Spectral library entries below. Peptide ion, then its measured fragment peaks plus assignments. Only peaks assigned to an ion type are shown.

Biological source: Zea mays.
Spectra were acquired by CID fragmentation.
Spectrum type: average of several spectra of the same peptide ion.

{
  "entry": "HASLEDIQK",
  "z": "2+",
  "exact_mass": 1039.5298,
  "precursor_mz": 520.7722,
  "peakList": [
  {"mass": 258.139, "rel": 100, "ann": "y2-NH3+"},
  {"mass": 275.166, "rel": 128, "ann": "y2+"},
  {"mass": 296.133, "rel": 130, "ann": "b3+"},
  {"mass": 330.162, "rel": 46, "ann": "int. SLE"},
  {"mass": 409.213, "rel": 109, "ann": "b4+"},
  {"mass": 445.184, "rel": 94, "ann": "int. SLED"},
  {"mass": 503.273, "rel": 103, "ann": "y4+"},
  {"mass": 511.761, "rel": 50, "ann": "p-H2O++"},
  {"mass": 512.255, "rel": 163, "ann": "p-NH3++"},
  {"mass": 538.256, "rel": 138, "ann": "b5+"},
  {"mass": 632.313, "rel": 73, "ann": "y5+"},
  {"mass": 635.270, "rel": 142, "ann": "b6-H2O+"},
  {"mass": 653.279, "rel": 999, "ann": "b6+"},
  {"mass": 738.364, "rel": 193, "ann": "a7+"},
  {"mass": 745.398, "rel": 83, "ann": "y6+"},
  {"mass": 748.355, "rel": 83, "ann": "b7-H2O+"},
  {"mass": 766.363, "rel": 435, "ann": "b7+"},
  {"mass": 815.399, "rel": 94, "ann": "y7-NH3+"},
  {"mass": 832.427, "rel": 596, "ann": "y7+"},
  {"mass": 894.423, "rel": 175, "ann": "b8+"},
  {"mass": 903.461, "rel": 383, "ann": "y8+"}
]
}
Chance of being right: 0.99

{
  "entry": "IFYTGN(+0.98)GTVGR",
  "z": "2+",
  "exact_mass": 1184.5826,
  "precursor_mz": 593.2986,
  "peakList": [
  {"mass": 261.153, "rel": 93, "ann": "b2+"},
  {"mass": 424.215, "rel": 57, "ann": "b3+"},
  {"mass": 463.217, "rel": 88, "ann": "y9++"},
  {"mass": 489.270, "rel": 326, "ann": "y5+"},
  {"mass": 527.735, "rel": 51, "ann": "y10-H2O++"},
  {"mass": 584.279, "rel": 168, "ann": "p-H2O++"},
  {"mass": 604.295, "rel": 332, "ann": "y6+"},
  {"mass": 644.297, "rel": 84, "ann": "y7-NH3+"},
  {"mass": 661.318, "rel": 679, "ann": "y7+"},
  {"mass": 744.352, "rel": 77, "ann": "y8-H2O+"},
  {"mass": 745.336, "rel": 60, "ann": "y8-NH3+"},
  {"mass": 762.364, "rel": 999, "ann": "y8+"},
  {"mass": 907.410, "rel": 78, "ann": "y9-H2O+"},
  {"mass": 925.424, "rel": 948, "ann": "y9+"},
  {"mass": 1072.486, "rel": 238, "ann": "y10+"}
]
}
Chance of being right: 0.99